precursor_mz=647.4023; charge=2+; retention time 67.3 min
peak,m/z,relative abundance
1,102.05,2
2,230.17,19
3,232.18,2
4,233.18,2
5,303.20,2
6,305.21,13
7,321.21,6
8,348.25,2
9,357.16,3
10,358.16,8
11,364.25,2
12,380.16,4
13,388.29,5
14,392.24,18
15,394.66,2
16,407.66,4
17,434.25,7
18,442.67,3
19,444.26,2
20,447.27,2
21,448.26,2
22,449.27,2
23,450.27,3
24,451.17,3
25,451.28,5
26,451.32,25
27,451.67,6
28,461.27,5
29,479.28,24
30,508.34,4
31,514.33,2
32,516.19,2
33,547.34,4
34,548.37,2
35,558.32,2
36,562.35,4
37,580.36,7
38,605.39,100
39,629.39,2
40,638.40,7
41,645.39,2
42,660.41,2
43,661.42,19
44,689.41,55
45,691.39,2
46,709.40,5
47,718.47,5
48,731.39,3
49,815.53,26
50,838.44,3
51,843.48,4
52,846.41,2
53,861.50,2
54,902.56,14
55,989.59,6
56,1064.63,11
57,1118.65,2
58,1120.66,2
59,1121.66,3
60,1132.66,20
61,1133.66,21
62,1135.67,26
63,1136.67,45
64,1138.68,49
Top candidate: [TMTpro]-SSPLPGK[TMTpro]
Reliability: 99%
Next best: n/a
Explained intensity: 51%; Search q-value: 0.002; Neutral mass: 1292.790 Da
Fragment annotation:
- y1, 451.32
- y2, 508.34
- y3, 605.39
- y4, 718.47
- y5, 815.53
- y6, 902.56
- b1, 392.24
- b2, 479.28
- b4, 689.41
- b6, 843.48
- b2-H2O, 461.27
- b3-H2O, 558.32
- a1, 364.25
- a2, 451.28
- a4, 661.42
- parent-H2O²⁺, 638.40
- intact tag, 305.21

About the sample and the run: Conditions of this sample: fraction: 1. Cleaved with trypsin. These are HCD spectra.